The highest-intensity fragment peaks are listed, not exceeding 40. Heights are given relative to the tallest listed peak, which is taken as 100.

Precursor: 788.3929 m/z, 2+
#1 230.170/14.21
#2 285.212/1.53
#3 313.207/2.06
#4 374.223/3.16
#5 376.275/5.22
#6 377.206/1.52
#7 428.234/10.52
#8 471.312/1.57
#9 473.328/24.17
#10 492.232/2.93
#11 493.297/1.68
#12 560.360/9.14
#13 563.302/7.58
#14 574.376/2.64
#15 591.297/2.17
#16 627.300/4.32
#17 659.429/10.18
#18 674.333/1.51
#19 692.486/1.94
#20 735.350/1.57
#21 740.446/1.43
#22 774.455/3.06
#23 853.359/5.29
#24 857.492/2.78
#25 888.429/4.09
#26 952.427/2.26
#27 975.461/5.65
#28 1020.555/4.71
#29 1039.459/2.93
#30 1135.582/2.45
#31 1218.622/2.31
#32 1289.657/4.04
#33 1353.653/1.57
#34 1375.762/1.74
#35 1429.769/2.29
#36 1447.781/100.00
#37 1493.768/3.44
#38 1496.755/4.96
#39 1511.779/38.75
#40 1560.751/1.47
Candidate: [TMT6plex]-M[Oxidation]DYM[Oxidation]DVSPK[TMT6plex], 99%
Modified residues: a TMT 6/10/11-plex tag on the N-terminus, oxidation on M1, oxidation on M4 and a TMT 6/10/11-plex tag on K9
Monoisotopic mass: 1574.7726 Da
Precursor error: -0.9 ppm
Bonds covered: 7 of 8
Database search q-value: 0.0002
From protein: DNA-directed RNA polymerase subunit beta (rpoB, Q932F8)
Position in protein: 607-615
Peaks accounted for: 230.170 is tag ion | 376.275 is y1 | 377.206 is b1 | 428.234 is b2-CH4SO | 473.328 is y2 | 492.232 is b2 | 560.360 is y3 | 591.297 is b3-CH4SO | 627.300 is a3 | 659.429 is y4 | 774.455 is y5 | 853.359 is b5-CH4SO | 857.492 is y6-CH4SO | 952.427 is b6-CH4SO | 1020.555 is y7-CH4SO | 1039.459 is b7-CH4SO | 1135.582 is y8-CH4SO

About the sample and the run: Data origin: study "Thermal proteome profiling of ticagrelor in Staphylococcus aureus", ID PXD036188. The biological material was derived from Staphylococcus aureus. Sample conditions: tmt mix: ticagrelor doses and temperatures (2D thermal proteome profiling). Cleaved with trypsin. Mass spectrometer: Q Exactive.